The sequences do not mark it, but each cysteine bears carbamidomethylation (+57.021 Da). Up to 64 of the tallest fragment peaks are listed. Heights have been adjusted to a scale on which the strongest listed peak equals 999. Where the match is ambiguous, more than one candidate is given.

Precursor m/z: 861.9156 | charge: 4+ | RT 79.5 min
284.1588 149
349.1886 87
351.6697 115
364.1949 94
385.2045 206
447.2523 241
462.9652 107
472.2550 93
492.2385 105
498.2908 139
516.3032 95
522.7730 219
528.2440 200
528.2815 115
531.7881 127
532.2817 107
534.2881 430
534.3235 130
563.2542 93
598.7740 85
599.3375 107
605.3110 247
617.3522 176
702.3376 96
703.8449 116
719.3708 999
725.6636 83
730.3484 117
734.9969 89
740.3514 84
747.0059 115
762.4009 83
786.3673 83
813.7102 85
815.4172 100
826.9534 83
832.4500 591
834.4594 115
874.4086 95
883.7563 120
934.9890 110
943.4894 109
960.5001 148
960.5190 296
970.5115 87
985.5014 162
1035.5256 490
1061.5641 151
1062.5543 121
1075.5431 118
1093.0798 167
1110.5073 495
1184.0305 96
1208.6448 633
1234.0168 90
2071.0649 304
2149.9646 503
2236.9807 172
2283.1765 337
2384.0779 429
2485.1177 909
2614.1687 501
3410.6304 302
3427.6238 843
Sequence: YDKQQDIYNSFFKDLDESFTQLNASGGSVK - fairly confident
Formula: C153H226N38O53
Calculated mass: 3443.6157 Da
Precursor error: +5.1 ppm
Share of listed intensity explained: 49%
Source protein: Starch-binding associating with outer membrane (SAMN05444388_10230, A0A1M5IBU1)
Protein positions: 161-190
Fragment ions:
ion	m/z
y8-NH3²⁺	351.6697
y5	447.2523
y10-NH3²⁺	472.2550
y11-NH3²⁺	522.7730
y6	534.2881
y8-NH3	702.3376
y14-H2O²⁺	703.8449
y8	719.3708
y9-NH3	815.4172
y9	832.4500
b7-NH3	874.4086
y10-NH3	943.4894
y10	960.5190
y11	1061.5641
b18-NH3²⁺	1110.5073
b19-NH3²⁺	1184.0305
y12	1208.6448
b17	2149.9646
b18	2236.9807
b19	2384.0779
b20	2485.1177

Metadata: The material is from Flavobacterium johnsoniae. Cleaved with trypsin. Mass spectrometer: timsTOF Pro.